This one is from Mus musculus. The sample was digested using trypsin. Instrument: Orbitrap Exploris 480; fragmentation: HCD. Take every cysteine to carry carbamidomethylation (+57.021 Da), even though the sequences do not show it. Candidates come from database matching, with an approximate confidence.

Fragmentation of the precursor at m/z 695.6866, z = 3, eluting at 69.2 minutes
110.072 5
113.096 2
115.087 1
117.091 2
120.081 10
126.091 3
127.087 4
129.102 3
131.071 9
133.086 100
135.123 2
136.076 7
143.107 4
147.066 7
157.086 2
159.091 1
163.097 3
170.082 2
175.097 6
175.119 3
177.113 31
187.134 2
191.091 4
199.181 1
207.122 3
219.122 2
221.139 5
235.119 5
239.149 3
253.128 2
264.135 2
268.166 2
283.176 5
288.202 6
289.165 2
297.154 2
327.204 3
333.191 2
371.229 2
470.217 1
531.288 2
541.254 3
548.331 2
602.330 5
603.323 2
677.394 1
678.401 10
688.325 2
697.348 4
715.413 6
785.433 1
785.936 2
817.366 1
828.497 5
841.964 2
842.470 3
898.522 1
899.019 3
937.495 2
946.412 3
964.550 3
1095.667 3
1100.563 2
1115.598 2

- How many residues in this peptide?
  A total of 18 residues.

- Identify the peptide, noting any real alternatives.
  GGHFAAFEEPK[Malonyl]LLAQDIR
Posterior probability: 0.99

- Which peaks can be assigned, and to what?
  {"110.07": "H immonium", "120.08": "F immonium", "175.12": "y1", "288.20": "y2", "470.22": "b5", "531.29": "y4", "541.25": "b6", "602.33": "y5", "688.33": "b7", "715.41": "y6", "817.37": "b8", "828.50": "y7", "946.41": "b9"}

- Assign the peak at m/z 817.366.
  mz=817.366; ion=b8; description=the first 8 residues (GGHFAAFE), charge 1+

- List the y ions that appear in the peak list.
  y1, y2, y4, y5, y6 and y7.

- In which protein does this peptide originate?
  Epoxide hydrolase 1 (Ephx1, Q9D379), residues 429 to 446.